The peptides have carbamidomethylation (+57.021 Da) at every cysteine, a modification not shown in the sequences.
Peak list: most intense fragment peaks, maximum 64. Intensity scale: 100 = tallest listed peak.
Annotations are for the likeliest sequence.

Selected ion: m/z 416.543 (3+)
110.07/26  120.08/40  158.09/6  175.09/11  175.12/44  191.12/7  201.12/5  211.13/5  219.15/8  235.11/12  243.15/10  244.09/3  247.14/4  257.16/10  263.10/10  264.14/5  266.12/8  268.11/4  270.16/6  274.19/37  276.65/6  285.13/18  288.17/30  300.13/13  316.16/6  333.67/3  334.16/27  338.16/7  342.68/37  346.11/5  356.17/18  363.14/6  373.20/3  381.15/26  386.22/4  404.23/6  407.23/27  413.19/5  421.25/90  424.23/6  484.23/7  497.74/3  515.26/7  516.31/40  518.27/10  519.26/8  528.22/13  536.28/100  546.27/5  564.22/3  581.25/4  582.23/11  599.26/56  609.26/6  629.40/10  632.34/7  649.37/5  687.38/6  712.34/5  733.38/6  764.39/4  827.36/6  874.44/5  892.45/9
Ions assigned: y1 +R 175.12 | y2 +V 274.19 | y3 +F 421.25 | y3++ 211.13 | y4 +N[Deamidated] 536.28 | y5 +L 649.37 | y6 +D 764.39 | y7 +Q 892.45 | y8++ +H 515.26 | b3 +AFH 356.17 | b4 +Q 484.23 | b5 +D 599.26 | b5++ 300.13 | b6 +L 712.34 | b7 +N[Deamidated] 827.36 | y1-NH3 158.09 | y2-NH3 257.16 | y3-NH3 404.23 | y4-NH3 519.26 | y5-NH3 632.34 | y7-H2O 874.44 | b3-H2O 338.16 | b5-H2O 581.25 | b5-NH3 582.23 | a2 191.12 | internal FV-CO 219.15 | internal N[Deamidated]F-CO 235.11 | internal QD 244.09 | internal FV 247.14 | internal N[Deamidated]F 263.10 | internal HQ 266.12 | internal FH 285.13 | internal HQD 381.15 | internal FHQ 413.19 | internal FHQD 528.22 | imm H 110.07 | imm F 120.08
Candidate sequences: {"AFHQDLN[Deamidated]FVR": "firm"}
Mods: deamidation on N7 | Intensity explained: 69% | Bonds covered: 8 of 9 | Precursor neutral mass: 1246.607 Da

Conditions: Taxonomy: Homo sapiens. The sample was digested using trypsin. Fragmentation was done with HCD.